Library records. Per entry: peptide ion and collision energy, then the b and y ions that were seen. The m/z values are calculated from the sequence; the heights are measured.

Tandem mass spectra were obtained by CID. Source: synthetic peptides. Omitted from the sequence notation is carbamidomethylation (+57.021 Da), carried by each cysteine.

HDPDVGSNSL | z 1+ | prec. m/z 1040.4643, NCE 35
333.177 / 1 <y3>
350.146 / 1 <b3>
420.209 / 1 <y4>
465.173 / 5 <b4>
477.230 / 2 <y5>
564.241 / 15 <b5>
576.299 / 8 <y6>
621.263 / 5 <b6>
691.326 / 1 <y7>
708.295 / 5 <b7>
788.378 / 100 <y8>
822.338 / 12 <b8>
903.405 / 7 <y9>
909.370 / 15 <b9>

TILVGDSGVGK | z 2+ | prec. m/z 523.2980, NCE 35
147.113 / 1 <y1>
204.134 / 5 <y2>
215.139 / 49 <b2>
224.132 / 1 <y5++>
281.645 / 1 <y6++>
303.203 / 1 <y3>
310.156 / 1 <y7++>
328.223 / 42 <b3>
359.690 / 1 <y8++>
360.224 / 2 <y4>
416.232 / 37 <y9++>
427.292 / 37 <b4>
447.256 / 5 <y5>
472.774 / 1 <y10++>
484.313 / 4 <b5>
562.283 / 8 <y6>
599.340 / 2 <b6>
619.305 / 89 <y7>
686.372 / 2 <b7>
718.373 / 58 <y8>
743.393 / 1 <b8>
831.457 / 100 <y9>
842.462 / 8 <b9>
899.483 / 1 <b10>
944.541 / 1 <y10>

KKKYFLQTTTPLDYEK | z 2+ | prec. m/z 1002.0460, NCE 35
385.292 / 5 <b3>
439.219 / 19 <y3>
548.355 / 3 <b4>
554.246 / 5 <y4>
654.838 / 1 <y11++>
667.330 / 2 <y5>
695.424 / 10 <b5>
725.427 / 2 <b12++>
728.372 / 1 <y12++>
764.383 / 57 <y6>
782.940 / 12 <b13++>
808.508 / 21 <b6>
864.472 / 22 <b14++>
865.430 / 26 <y7>
873.951 / 54 <y14++>
928.993 / 95 <b15++>
936.567 / 27 <b7>
937.999 / 100 <y15++>
966.478 / 23 <y8>
1037.614 / 13 <b8>
1067.526 / 32 <y9>
1138.662 / 18 <b9>
1195.584 / 19 <y10>
1239.710 / 45 <b10>
1308.668 / 28 <y11>
1336.762 / 1 <b11>
1449.846 / 9 <b12>
1455.737 / 20 <y12>
1564.873 / 39 <b13>
1618.800 / 21 <y13>
1727.937 / 3 <b14>
1746.895 / 8 <y14>
1856.979 / 1 <b15>
1874.990 / 1 <y15>

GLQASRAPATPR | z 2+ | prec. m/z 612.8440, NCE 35
171.113 / 1 <b2>
175.119 / 4 <y1>
272.172 / 26 <y2>
299.171 / 20 <b3>
307.174 / 3 <b6++>
370.208 / 14 <b4>
373.219 / 10 <y3>
384.727 / 4 <y7++>
391.219 / 5 <b8++>
428.243 / 4 <y8++>
444.257 / 8 <y4>
457.241 / 8 <b5>
463.762 / 11 <y9++>
477.262 / 2 <b10++>
525.788 / 3 <b11++>
527.791 / 16 <y10++>
541.309 / 89 <y5>
584.333 / 9 <y11++>
684.379 / 39 <b7>
768.448 / 2 <y7>
781.432 / 3 <b8>
852.469 / 26 <b9>
855.480 / 2 <y8>
926.517 / 6 <y9>
953.516 / 100 <b10>
1050.569 / 15 <b11>
1054.575 / 1 <y10>

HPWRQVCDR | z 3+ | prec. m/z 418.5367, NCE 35
175.119 / 6 <y1>
211.103 / 1 <b3++>
225.592 / 1 <y3++>
235.119 / 4 <b2>
275.126 / 1 <y4++>
289.153 / 1 <b4++>
290.146 / 1 <y2>
339.155 / 1 <y5++>
353.183 / 1 <b5++>
402.717 / 2 <b6++>
417.206 / 1 <y6++>
450.177 / 1 <y3>
510.246 / 11 <y7++>
540.246 / 10 <b8++>
549.245 / 2 <y4>
558.772 / 100 <y8++>
577.299 / 1 <b4>
677.304 / 1 <y5>
705.358 / 1 <b5>
804.426 / 1 <b6>
833.405 / 1 <y6>

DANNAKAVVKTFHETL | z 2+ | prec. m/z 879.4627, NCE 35
301.114 / 2 <b3>
362.192 / 1 <y3>
415.157 / 6 <b4>
442.235 / 2 <b9++>
486.194 / 23 <b5>
499.251 / 16 <y4>
506.283 / 1 <b10++>
537.303 / 2 <y9++>
572.822 / 3 <y10++>
614.289 / 9 <b6>
630.341 / 3 <b12++>
636.869 / 6 <y11++>
646.320 / 15 <y5>
672.388 / 8 <y12++>
685.326 / 20 <b7>
698.870 / 36 <b13++>
729.409 / 18 <y13++>
747.367 / 36 <y6>
763.392 / 88 <b14++>
784.395 / 32 <b8>
786.431 / 13 <y14++>
813.915 / 100 <b15++>
821.949 / 97 <y15++>
883.463 / 12 <b9>
974.531 / 47 <y8>
1011.558 / 15 <b10>
1073.599 / 23 <y9>
1112.606 / 10 <b11>
1144.636 / 57 <y10>
1259.674 / 16 <b12>
1272.731 / 16 <y11>
1343.768 / 5 <y12>
1396.733 / 4 <b13>
1457.811 / 1 <y13>
1525.776 / 1 <b14>

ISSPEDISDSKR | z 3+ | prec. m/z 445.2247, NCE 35
152.111 / 1 <y2++>
175.119 / 1 <y1>
195.627 / 2 <y3++>
201.123 / 8 <b2>
253.140 / 1 <y4++>
288.155 / 1 <b3>
296.656 / 1 <y5++>
303.214 / 1 <y2>
353.198 / 5 <y6++>
385.208 / 1 <b4>
390.246 / 1 <y3>
410.712 / 2 <y7++>
475.233 / 2 <y8++>
505.273 / 1 <y4>
523.759 / 19 <y9++>
567.275 / 100 <y10++>
580.278 / 1 <b11++>
592.305 / 1 <y5>
610.791 / 36 <y11++>
629.278 / 1 <b6>
705.389 / 1 <y6>
742.362 / 1 <b7>
820.416 / 1 <y7>
944.421 / 1 <b9>
949.458 / 1 <y8>
1046.511 / 1 <y9>